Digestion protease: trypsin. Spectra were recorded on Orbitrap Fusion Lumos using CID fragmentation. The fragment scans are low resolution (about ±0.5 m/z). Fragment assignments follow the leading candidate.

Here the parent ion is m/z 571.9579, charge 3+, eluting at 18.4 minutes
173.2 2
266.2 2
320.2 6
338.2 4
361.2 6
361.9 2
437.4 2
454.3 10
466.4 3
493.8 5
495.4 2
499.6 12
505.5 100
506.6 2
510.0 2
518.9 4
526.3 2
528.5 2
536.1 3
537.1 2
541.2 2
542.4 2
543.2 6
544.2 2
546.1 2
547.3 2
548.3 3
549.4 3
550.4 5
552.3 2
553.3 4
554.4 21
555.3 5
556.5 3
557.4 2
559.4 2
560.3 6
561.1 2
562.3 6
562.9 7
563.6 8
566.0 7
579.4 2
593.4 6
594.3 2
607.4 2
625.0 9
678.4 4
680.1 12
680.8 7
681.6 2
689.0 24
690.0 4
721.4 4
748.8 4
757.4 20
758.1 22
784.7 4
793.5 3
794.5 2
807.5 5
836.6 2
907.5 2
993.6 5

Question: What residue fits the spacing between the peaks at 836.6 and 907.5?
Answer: Gap of 70.9 observed, consistent with residue mass 71.0 for alanine (A).

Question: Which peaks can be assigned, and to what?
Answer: 173.2 is a2, 320.2 is b3-H2O, 338.2 is b3, 454.3 is y8++, 466.4 is b4, 499.6 is y13-H2O+++, 505.5 is y13+++, 518.9 is y9++, 579.4 is b5, 593.4 is y5, 594.3 is y5 isotope, 625.0 is y11++, 678.4 is b6, 680.1 is y12-H2O++, 689.0 is y12++, 721.4 is y6, 757.4 is y13++, 807.5 is b7, 836.6 is y7, 907.5 is y8, 993.6 is b9

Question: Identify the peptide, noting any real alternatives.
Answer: SLHQLVEADKC[+57.0215]GTQK, probability 0.99

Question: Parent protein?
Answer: Keratin, type I cuticular Ha7 (KRT37, O76014), residues 198 to 212.

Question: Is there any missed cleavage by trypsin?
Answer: The count is 1, after K10.

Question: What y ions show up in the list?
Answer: y5, y6, y7, y8, y9, y11, y12 and y13.

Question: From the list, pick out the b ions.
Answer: b3, b4, b5, b6, b7 and b9.